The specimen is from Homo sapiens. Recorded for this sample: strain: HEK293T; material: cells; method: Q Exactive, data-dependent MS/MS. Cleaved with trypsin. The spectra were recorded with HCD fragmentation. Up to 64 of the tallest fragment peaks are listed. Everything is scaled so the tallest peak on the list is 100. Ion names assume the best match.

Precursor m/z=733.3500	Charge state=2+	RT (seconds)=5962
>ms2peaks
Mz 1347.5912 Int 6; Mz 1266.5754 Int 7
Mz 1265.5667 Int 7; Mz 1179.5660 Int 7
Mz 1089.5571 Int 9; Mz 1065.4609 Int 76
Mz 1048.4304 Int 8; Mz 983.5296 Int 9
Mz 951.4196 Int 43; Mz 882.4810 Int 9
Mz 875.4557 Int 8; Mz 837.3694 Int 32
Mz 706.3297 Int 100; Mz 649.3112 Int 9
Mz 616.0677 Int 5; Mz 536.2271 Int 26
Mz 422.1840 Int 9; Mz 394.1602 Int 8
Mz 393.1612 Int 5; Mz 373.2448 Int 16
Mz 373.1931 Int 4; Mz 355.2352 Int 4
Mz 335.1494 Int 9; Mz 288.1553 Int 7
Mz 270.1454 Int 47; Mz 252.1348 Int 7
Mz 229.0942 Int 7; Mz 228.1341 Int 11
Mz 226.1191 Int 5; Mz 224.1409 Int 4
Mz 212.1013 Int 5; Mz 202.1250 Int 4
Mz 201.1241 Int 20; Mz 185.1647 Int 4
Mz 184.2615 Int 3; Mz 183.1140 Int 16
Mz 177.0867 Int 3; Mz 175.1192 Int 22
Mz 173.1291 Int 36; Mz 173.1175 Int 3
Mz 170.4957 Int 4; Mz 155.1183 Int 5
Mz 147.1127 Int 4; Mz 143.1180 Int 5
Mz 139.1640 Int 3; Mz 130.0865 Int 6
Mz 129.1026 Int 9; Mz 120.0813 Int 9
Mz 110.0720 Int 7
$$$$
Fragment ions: 173.1291 (a2) | 175.1192 (y1) | 183.1140 (b2-H2O) | 201.1241 (b2) | 202.1250 (b2 isotope) | 228.1341 (int. IN) | 229.0942 (int. NN) | 270.1454 (b3-H2O) | 288.1553 (b3) | 335.1494 (y2) | 422.1840 (y3) | 536.2271 (y4) | 649.3112 (y5) | 706.3297 (y6) | 837.3694 (y7) | 951.4196 (y8) | 1048.4304 (y9-NH3) | 1065.4609 (y9) | 1265.5667 (y11) | 1266.5754 (y11 isotope)
ID: LSSINNMGLNSC[+57.0215]R, probability 0.99
Mods: carbamidomethylation on C12 | Molecular formula: C57H100N20O21S2 | Calculated mass: 1464.6813 Da | Intensity explained: 74% | Backbone bonds with an ion: 11 of 12 | Protein: Transcription factor SOX-6 (SOX6, P35712) | Position in protein: 526-538 | Measured neutral mass: 1464.685 Da | Order not shown by the fragments: L1-S2